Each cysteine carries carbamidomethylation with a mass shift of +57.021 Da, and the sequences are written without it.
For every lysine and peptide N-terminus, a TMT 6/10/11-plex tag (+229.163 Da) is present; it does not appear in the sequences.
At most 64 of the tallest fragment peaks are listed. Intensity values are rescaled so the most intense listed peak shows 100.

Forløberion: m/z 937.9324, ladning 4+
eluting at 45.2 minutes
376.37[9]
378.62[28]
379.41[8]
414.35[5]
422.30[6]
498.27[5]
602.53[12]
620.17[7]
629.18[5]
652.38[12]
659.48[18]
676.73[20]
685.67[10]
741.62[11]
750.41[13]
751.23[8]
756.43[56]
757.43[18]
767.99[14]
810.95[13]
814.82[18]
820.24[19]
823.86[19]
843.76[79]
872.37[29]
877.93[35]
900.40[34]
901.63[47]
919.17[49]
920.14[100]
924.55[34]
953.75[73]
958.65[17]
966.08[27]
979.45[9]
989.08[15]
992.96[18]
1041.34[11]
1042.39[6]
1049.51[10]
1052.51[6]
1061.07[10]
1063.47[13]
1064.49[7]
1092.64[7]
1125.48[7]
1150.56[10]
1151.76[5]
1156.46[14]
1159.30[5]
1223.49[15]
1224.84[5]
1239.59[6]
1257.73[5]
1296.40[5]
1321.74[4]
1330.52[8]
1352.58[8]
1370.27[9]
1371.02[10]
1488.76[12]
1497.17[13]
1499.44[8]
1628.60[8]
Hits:
1. ALS(ph)EEMADTLEEGSASPTSPDYSLDSPGPEK, very strong, 99%
Calculated mass: 3747.7004 Da; Share of listed intensity explained: 41%; Bond coverage: 17 of 30; Precursor neutral mass: 3747.700 Da
Fragment matches: 843.76 y6, 953.75 y16^2, 756.43 y5, 872.37 b6-98, 757.43 y5 isotope, 659.48 y4, 958.65 y7, 989.08 y17^2, 1156.46 b8, 750.41 b11^2, 810.95 y13^2, 1497.17 b26^2 or b27-98^2, 602.53 y3, 1041.34 b7, 1061.07 y19^2, 376.37 y1, 1352.58 b10-18, 1628.60 b12, 1125.48 y20^2, 422.30 y6^2, 1239.59 b9-18, 1042.39 b7 isotope, 414.35 b2, 1296.40 b22^2, 1257.73 b9, 1321.74 y10

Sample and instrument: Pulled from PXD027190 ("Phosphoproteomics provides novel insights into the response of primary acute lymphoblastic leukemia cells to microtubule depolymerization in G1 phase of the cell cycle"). Source organism: Homo sapiens. Sample details: strain: ALL-5 primary acute lymphoblastic leukemia cells; material: cells (G1 phase, elutriated); health: acute lymphoblastic leukemia; medium: Iscove's Modified Dulbecco's Medium with supplements; extract: phosphopeptide enriched (TiO2 and Fe-NTA). Proteolysis: trypsin. Data were collected on Orbitrap Fusion Lumos. Expect fragment mass errors of up to 0.5 m/z.